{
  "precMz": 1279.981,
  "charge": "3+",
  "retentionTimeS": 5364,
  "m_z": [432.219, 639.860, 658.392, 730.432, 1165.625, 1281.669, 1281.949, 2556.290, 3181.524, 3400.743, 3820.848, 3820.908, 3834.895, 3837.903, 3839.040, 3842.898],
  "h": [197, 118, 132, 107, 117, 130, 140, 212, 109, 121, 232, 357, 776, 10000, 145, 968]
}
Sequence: VIRDEQPDLVLLQEIDDGSSATDDQDQLALIQER (0.60)
Ion assignments: 432.22 is y3, 639.86 is b11(2+), 658.39 is y5, 1165.63 is b10, 3837.90 is prec

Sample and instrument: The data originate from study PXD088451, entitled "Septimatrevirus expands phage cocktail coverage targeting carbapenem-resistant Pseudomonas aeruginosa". Enzymatic digestion was performed using trypsin. Spectrometer: timsTOF HT.